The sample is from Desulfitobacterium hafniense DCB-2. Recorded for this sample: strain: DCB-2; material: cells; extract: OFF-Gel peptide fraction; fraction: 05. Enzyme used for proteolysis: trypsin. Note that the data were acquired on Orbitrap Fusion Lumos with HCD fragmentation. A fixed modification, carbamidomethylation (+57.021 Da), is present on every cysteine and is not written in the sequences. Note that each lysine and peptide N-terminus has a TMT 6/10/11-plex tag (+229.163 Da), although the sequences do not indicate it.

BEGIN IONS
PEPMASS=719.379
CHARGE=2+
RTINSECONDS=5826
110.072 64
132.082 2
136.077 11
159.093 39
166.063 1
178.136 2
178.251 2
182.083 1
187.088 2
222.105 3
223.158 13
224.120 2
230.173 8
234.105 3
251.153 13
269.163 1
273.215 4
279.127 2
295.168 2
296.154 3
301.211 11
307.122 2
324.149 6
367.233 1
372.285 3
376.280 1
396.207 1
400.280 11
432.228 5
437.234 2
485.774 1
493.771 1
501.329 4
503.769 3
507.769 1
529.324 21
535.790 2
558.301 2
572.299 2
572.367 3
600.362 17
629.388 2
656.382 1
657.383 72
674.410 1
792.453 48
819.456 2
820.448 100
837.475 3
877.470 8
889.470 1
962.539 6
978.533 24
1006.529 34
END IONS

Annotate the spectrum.
182.083 = y1; 295.168 = y2; 432.228 = y3; 301.211 = b1; 400.280 = b2; 529.324 = b3; 600.362 = b4; 657.383 = b5; 820.448 = b6; 1006.529 = b7; 572.299 = b8(2+); 273.215 = a1; 372.285 = a2; 501.329 = a3; 572.367 = a4; 629.388 = a5; 792.453 = a6; 978.533 = a7; 223.158 = HL-28 internal; 251.153 = HL internal; 296.154 = WH-28 internal; 324.149 = WH internal; 437.234 = WHL internal; 110.072 = imm. H; 136.077 = imm. Y; 159.093 = imm. W; 230.173 = whole tag

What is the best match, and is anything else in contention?
AVEAGYWHLY
Confidence: near certain

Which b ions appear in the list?
b1, b2, b3, b4, b5, b6, b7 and b8.

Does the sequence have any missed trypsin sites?
It has none.

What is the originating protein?
Pyruvate:ferredoxin oxidoreductase (Dhaf_0054, B8FY18), residues 1094 to 1103.

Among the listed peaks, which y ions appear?
y1, y2 and y3.